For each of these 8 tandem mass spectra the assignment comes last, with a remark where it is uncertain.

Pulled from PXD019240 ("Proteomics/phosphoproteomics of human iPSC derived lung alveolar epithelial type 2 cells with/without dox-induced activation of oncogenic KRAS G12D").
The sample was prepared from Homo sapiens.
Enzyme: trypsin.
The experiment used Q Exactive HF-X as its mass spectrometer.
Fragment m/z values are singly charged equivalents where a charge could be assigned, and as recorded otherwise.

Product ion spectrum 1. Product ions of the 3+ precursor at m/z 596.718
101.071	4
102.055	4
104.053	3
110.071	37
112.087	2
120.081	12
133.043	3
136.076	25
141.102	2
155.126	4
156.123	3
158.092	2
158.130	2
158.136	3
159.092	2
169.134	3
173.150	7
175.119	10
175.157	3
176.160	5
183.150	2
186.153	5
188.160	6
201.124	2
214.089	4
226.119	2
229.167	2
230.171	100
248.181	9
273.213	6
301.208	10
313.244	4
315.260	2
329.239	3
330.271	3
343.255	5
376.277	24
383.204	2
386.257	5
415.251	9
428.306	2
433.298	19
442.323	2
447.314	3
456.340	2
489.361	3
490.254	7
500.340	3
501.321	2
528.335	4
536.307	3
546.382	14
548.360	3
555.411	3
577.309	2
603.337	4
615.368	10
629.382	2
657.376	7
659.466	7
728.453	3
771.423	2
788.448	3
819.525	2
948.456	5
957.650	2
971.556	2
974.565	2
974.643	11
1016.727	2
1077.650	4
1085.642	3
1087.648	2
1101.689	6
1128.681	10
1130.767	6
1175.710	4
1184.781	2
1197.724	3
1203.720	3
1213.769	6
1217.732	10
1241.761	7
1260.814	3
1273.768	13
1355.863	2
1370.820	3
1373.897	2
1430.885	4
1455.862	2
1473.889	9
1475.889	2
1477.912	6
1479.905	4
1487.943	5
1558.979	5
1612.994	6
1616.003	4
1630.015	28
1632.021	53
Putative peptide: [+229.1629]-ANLENK[+229.1629]LLGK[+229.1629] isolated at M+1
Conf.: 0.99
Not ruled out: none close
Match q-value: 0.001
Protein's organism: Homo sapiens
Observed mass: 1787.132 Da (M+1 peak)
Residues the ladder does not order: none
Annotated peaks: 102.055 [imm. E], 230.171 [tag ion], 273.213 [a1], 301.208 [b1], 376.277 [y1], 415.251 [b2], 433.298 [y2], 500.340 [a3], 528.335 [b3], 546.382 [y3], 629.382 [a4], 657.376 [b4], 659.466 [y4], 771.423 [b5], 1016.727 [y5], 1128.681 [b6], 1130.767 [y6], 1213.769 [a7], 1241.761 [b7], 1355.863 [y8-NH3]

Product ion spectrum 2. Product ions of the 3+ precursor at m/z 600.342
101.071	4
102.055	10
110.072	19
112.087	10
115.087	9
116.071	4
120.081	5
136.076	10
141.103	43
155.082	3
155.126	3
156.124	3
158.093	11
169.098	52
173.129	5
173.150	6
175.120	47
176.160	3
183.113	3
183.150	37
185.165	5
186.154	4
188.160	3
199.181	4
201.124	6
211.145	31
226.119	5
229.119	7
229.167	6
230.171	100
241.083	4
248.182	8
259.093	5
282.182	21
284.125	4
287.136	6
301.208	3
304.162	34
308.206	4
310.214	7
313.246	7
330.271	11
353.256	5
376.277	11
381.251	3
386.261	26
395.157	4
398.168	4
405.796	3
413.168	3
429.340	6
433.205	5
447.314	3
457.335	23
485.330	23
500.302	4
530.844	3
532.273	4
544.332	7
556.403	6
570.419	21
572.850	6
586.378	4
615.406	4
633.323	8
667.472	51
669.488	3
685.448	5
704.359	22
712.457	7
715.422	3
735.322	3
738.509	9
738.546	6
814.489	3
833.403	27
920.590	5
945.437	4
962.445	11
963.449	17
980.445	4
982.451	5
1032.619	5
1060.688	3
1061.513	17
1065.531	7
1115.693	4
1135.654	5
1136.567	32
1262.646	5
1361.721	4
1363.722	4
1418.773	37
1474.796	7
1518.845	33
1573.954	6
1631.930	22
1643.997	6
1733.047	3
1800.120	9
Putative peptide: APLVK[+229.1629]VEEATVEER
Conf.: 0.99
Not ruled out: none close
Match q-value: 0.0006
Protein's organism: Homo sapiens
Observed mass: 1798.004 Da
Residues the ladder does not order: A1-P2
Annotated peaks: 102.055 [imm. E], 112.087 [imm. R-NH3], 141.103 [a2], 158.093 [y1-NH3], 169.098 [b2], 175.120 [y1], 230.171 [tag ion], 282.182 [b3], 287.136 [y2-NH3], 304.162 [y2], 310.214 [internal-PLV], 353.256 [a4], 381.251 [b4], 433.205 [y3], 532.273 [y4], 556.403 [internal-VK[+229.1629]V], 570.419 [internal-LVK[+229.1629]], 586.378 [internal-K[+229.1629]VE], 633.323 [y5], 667.472 [internal-PLVK[+229.1629]], 669.488 [internal-LVK[+229.1629]V], 685.448 [internal-VK[+229.1629]VE], 704.359 [y6], 715.422 [internal-K[+229.1629]VEE], 738.509 [b5], 833.403 [y7], 962.445 [y8], 1061.513 [y9], 1418.773 [y10]

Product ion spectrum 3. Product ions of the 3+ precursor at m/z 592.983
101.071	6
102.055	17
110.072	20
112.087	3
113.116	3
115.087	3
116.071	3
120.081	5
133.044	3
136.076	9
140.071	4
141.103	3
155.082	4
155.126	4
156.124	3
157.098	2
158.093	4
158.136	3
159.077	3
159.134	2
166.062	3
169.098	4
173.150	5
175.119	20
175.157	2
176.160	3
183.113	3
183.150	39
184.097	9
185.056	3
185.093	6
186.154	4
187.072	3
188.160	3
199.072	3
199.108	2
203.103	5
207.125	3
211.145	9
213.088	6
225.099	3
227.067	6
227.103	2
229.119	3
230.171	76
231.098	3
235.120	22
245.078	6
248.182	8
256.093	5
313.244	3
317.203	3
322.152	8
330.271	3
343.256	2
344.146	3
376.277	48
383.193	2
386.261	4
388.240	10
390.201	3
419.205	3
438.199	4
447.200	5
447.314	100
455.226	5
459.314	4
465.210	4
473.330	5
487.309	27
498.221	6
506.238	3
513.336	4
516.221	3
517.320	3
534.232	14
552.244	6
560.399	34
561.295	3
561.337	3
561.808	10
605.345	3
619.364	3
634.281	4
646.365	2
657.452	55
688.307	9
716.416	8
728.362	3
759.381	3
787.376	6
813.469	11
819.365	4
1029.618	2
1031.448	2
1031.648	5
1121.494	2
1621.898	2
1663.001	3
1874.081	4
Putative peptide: ETPHSPGVEDAPIAK[+229.1629]
Conf.: 0.99
Not ruled out: none close
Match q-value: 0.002
Protein's organism: Homo sapiens
Observed mass: 1775.927 Da
Residues the ladder does not order: E1-T2, P3-H4, P6-A11
Annotated peaks: 102.055 [a1], 110.072 [imm. H], 141.103 [internal-AP-CO], 155.082 [internal-PG], 157.098 [internal-GV], 159.077 [internal-DA-CO], 169.098 [internal-AP], 183.150 [internal-PI-CO], 185.093 [internal-SP], 187.072 [internal-DA], 199.108 [internal-TP], 203.103 [a2], 207.125 [internal-PH-CO], 211.145 [internal-PI], 213.088 [b2-H2O], 225.099 [internal-HS], 227.067 [internal-ED-H2O], 229.119 [internal-VE], 230.171 [tag ion], 231.098 [b2], 235.120 [internal-PH], 245.078 [internal-ED], 322.152 [internal-PHS], 344.146 [internal-VED], 376.277 [y1], 383.193 [internal-PGVE], 419.205 [internal-PHSP], 447.200 [b4-H2O], 447.314 [y2], 465.210 [b4], 498.221 [internal-PGVED], 516.221 [b10-H2O^2], 534.232 [b5-H2O], 552.244 [b5], 560.399 [y3], 657.452 [y4], 688.307 [b7-H2O], 787.376 [b8-H2O], 1031.448 [b10-H2O]

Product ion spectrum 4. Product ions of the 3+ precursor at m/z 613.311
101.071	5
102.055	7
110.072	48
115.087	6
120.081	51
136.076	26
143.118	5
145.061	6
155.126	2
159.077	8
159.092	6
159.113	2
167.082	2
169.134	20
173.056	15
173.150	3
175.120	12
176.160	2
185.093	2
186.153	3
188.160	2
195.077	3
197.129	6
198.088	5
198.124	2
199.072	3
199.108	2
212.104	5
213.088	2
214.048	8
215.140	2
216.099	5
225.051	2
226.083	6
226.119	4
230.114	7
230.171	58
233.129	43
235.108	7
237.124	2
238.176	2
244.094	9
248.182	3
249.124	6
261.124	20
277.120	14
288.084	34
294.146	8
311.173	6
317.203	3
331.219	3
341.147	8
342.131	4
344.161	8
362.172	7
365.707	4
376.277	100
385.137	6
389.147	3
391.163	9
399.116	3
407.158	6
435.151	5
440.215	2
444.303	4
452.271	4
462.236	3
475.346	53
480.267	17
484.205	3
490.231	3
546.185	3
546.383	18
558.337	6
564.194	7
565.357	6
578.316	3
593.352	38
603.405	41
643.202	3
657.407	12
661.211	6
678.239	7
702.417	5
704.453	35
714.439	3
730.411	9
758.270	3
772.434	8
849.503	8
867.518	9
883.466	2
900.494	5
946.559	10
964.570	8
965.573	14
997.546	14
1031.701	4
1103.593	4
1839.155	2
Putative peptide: DGDFENPVPYTGAVK[+229.1629]
Conf.: 0.99
Not ruled out: none close
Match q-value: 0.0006
Protein's organism: Homo sapiens
Observed mass: 1836.911 Da
Residues the ladder does not order: D1-G2, P7-V8
Annotated peaks: 102.055 [imm. E], 120.081 [imm. F], 136.076 [imm. Y], 145.061 [a2], 159.077 [internal-TG], 169.134 [internal-PV-CO], 173.056 [b2], 197.129 [internal-PV], 212.104 [internal-NP], 216.099 [internal-EN-CO], 226.083 [internal-EN-H2O], 230.114 [internal-TGA], 230.171 [tag ion], 233.129 [internal-PY-CO], 238.176 [y2^2], 244.094 [internal-EN], 249.124 [internal-FE-CO], 261.124 [internal-PY], 277.120 [internal-FE], 288.084 [b3], 311.173 [internal-NPV], 341.147 [internal-ENP], 344.161 [internal-PYT-H2O], 362.172 [internal-PYT], 376.277 [y1], 391.163 [internal-FEN], 407.158 [a4], 435.151 [b4], 440.215 [internal-ENPV], 475.346 [y2], 490.231 [internal-PYTGA], 546.185 [b5-H2O], 546.383 [y3], 564.194 [b5], 603.405 [y4], 661.211 [b6-NH3], 678.239 [b6], 704.453 [y5], 758.270 [b7-NH3], 849.503 [y6-H2O], 867.518 [y6], 946.559 [y7-H2O], 964.570 [y7]

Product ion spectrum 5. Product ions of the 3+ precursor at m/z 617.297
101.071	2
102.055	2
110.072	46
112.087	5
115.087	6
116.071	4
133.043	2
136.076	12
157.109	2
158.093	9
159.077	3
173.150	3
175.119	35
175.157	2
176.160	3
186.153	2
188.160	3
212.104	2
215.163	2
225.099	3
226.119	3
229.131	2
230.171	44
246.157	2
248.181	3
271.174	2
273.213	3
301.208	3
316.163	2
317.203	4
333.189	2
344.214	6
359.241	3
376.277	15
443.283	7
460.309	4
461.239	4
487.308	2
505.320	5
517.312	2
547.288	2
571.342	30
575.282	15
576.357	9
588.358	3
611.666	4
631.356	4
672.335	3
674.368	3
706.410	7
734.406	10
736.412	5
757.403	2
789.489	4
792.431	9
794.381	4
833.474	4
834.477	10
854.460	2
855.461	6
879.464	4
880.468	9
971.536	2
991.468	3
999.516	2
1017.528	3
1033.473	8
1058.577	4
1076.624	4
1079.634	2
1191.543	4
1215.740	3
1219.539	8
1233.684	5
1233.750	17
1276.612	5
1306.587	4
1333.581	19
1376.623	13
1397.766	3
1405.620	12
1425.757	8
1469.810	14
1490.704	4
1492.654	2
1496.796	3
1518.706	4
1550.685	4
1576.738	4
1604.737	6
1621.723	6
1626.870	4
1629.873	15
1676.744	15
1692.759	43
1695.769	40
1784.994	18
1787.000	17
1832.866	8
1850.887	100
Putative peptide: [+229.1629]-AC[+57.0215]NPQPNGENAISAR plus a sodium ion in place of a proton (+21.982 Da), site not determined
Conf.: 0.90
Not ruled out: none close
Protein's organism: Homo sapiens
Observed mass: 1848.869 Da
Annotated peaks: 101.071 [imm. Q], 112.087 [imm. R-NH3], 133.043 [imm. C(cam)], 157.109 [y1-H2O], 158.093 [y1-NH3], 175.119 [y1], 229.131 [y2-NH3], 230.171 [tag ion], 246.157 [y2], 273.213 [a1], 301.208 [b1], 316.163 [y3-NH3], 333.189 [y3], 461.239 [b2], 517.312 [y5], 547.288 [a3], 575.282 [b3], 631.356 [y6], 672.335 [b4], 1033.473 [y10-NH3], 1191.543 [a9], 1219.539 [b9], 1333.581 [b10], 1576.738 [a13], 1604.737 [b13]

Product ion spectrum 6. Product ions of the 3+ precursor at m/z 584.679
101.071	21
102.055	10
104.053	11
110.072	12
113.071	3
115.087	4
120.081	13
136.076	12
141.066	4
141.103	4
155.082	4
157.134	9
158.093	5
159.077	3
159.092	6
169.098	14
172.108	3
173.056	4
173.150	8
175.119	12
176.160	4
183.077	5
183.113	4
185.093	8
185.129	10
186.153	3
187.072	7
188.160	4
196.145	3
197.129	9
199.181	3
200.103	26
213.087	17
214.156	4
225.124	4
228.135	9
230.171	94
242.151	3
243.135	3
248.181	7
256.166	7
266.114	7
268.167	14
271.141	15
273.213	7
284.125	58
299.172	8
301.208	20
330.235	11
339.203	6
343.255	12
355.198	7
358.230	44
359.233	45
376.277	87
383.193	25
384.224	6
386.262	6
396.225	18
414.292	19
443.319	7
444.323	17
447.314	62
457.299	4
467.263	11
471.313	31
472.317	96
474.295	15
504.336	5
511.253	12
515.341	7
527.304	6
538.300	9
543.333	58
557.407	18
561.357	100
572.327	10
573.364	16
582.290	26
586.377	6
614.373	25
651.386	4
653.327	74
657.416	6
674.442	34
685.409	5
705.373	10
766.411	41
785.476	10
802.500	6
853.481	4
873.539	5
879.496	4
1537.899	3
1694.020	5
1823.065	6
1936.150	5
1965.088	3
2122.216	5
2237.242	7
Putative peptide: DPAVQAAILAQLNAK[+229.1629]
Conf.: 0.99
Not ruled out: none close
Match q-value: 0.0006
Protein's organism: Homo sapiens
Observed mass: 1751.015 Da
Residues the ladder does not order: D1-P2
Annotated peaks: 101.071 [imm. Q], 185.093 [a2], 213.087 [b2], 230.171 [tag ion], 256.166 [internal-AAI], 266.114 [b3-H2O], 268.167 [internal-PAV], 271.141 [internal-QAA], 284.125 [b3], 299.172 [internal-AVQ], 355.198 [a4], 376.277 [y1], 383.193 [b4], 384.224 [internal-QAAI], 396.225 [internal-PAVQ], 447.314 [y2], 467.263 [internal-PAVQA], 511.253 [b5], 538.300 [internal-PAVQAA], 561.357 [y3], 582.290 [b6], 653.327 [b7], 657.416 [y4-NH3], 674.442 [y4], 766.411 [b8], 785.476 [y5-NH3], 802.500 [y5], 873.539 [y6], 879.496 [b9]

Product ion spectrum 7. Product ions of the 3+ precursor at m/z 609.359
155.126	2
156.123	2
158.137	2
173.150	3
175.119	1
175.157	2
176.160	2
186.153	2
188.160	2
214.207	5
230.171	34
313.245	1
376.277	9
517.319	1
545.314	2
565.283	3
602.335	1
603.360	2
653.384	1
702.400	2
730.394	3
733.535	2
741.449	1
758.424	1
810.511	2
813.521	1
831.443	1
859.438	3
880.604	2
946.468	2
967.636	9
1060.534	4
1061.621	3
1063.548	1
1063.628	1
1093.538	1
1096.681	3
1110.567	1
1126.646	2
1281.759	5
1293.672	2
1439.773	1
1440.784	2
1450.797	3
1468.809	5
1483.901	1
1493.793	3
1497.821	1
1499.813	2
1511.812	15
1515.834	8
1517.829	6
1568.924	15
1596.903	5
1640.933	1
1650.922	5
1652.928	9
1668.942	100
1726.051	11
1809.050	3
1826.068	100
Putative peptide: [+229.1629]-SK[+100.0160]GQESFK[+229.1629]K[+229.1629]
Conf.: 0.40
Not ruled out: another sequence or form (0.60)
Observed mass: 1825.055 Da
Annotated peaks: 230.171 [tag ion], 376.277 [y1], 517.319 [a2], 545.314 [b2], 602.335 [b3], 603.360 [parent-H2O^3], 702.400 [a4], 730.394 [b4], 733.535 [y2], 831.443 [a5], 859.438 [b5], 880.604 [y3], 946.468 [b6], 967.636 [y4], 1093.538 [b7], 1096.681 [y5], 1281.759 [y7], 1450.797 [b8], 1826.068 [parent]

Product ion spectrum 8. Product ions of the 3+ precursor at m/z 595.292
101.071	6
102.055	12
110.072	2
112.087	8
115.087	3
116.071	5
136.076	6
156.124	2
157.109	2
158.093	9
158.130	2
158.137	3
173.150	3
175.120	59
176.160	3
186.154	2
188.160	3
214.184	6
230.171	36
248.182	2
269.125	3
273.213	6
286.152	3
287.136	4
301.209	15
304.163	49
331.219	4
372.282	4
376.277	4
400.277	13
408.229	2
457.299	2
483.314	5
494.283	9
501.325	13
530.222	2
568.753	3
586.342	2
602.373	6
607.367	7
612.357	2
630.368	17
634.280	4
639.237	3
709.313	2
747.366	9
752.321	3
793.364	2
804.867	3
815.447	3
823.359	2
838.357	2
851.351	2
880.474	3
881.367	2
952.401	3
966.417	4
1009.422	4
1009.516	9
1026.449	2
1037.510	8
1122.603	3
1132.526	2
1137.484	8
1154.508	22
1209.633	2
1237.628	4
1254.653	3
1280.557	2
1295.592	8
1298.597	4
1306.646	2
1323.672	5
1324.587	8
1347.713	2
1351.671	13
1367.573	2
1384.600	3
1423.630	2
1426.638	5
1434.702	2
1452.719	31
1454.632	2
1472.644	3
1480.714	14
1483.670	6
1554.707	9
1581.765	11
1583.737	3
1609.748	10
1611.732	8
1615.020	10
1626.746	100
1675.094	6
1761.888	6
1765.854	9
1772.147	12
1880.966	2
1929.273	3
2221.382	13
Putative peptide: [+229.1629]-AVTEQGAELSNEER with a sodium ion in place of a proton (+21.982 Da) (unlocalised)
Conf.: 0.90
Not ruled out: none close
Protein's organism: Homo sapiens
Observed mass: 1782.854 Da
Annotated peaks: 101.071 [imm. Q], 102.055 [imm. E], 112.087 [imm. R-NH3], 157.109 [y1-H2O], 158.093 [y1-NH3], 175.120 [y1], 230.171 [tag ion], 273.213 [a1], 286.152 [y2-H2O], 287.136 [y2-NH3], 301.209 [b1], 304.163 [y2], 372.282 [a2], 400.277 [b2], 483.314 [b3-H2O], 501.325 [b3], 530.222 [y4-NH3], 568.753 [y10-H2O^2], 602.373 [a4], 612.357 [b4-H2O], 630.368 [b4], 634.280 [y5], 747.366 [y6], 815.447 [b6], 881.367 [y7-NH3], 952.401 [y8-NH3], 1009.422 [y9-NH3], 1009.516 [a8], 1026.449 [y9], 1037.510 [b8], 1137.484 [y10-NH3], 1154.508 [y10], 1209.633 [a10], 1237.628 [b10], 1323.672 [a11], 1351.671 [b11], 1367.573 [y12-NH3], 1384.600 [y12], 1452.719 [a12], 1480.714 [b12], 1483.670 [y13], 1581.765 [a13], 1609.748 [b13]